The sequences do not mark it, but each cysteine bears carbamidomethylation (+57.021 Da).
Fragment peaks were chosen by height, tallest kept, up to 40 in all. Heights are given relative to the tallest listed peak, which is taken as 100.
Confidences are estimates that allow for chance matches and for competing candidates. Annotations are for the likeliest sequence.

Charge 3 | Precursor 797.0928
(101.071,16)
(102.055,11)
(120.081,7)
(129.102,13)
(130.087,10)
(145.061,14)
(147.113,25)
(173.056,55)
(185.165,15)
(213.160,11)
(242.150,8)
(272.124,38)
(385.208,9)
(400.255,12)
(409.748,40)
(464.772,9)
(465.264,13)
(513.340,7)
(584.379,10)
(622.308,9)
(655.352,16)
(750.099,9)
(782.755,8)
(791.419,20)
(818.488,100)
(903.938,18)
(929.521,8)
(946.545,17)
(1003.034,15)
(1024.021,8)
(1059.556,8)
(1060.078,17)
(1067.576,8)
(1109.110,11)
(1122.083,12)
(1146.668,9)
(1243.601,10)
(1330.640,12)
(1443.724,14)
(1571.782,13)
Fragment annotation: 147.113 = y1 +K; 400.255 = y4 +GPV; 513.340 = y5 +L; 584.379 = y6 +A; 818.488 = y8 +PH; 409.748 = y8 2+; 946.545 = y9 +Q; 1146.668 = y11 +SL; 1003.034 = y18 2+; 1109.110 = y20 2+ +VI; 173.056 = b1 +(carb)-E; 272.124 = b2 +V; 385.208 = b3 +I; 655.352 = b5 +NR; 1243.601 = b10; 622.308 = b10 2+; 1330.640 = b11 +S; 1443.724 = b12 +L; 1571.782 = b13 +Q; 1024.021 = b18 2+; 1122.083 = b20 2+ +PV; 129.102 = y1-H2O; 130.087 = y1-NH3; 929.521 = y9-NH3; 465.264 = y9-NH3 2+; 145.061 = a1; 791.419 = precursor-NH3 3+; 185.165 = internal VI-CO; 213.160 = internal VI; 242.150 = internal LQ; 101.071 = Q immonium; 102.055 = E immonium; 120.081 = F immonium
Sequence: (carb)-EVINRPFTNESLQPHALGPVK
Confidence: very high
Chemical formula: C106H169N31O32 | Precursor error: +0.7 ppm | Bonds covered: 13 of 20 | Protein match: Kinesin-like protein KIF22 (KIF22, Q14807) | Species: Homo sapiens | Residues whose order the peaks leave open: N4-R5, P6-E10, P14-H15, P19-V20

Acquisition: The sample material stems from Homo sapiens. Sample details: material: cells; strain: 143B.TK- and its rho0 derivative (mixed); method: SILAC labelling, Q Exactive; silac mix: rho0 cells versus parental 143B.TK- cells. The protease used was trypsin. The spectra were recorded with HCD fragmentation.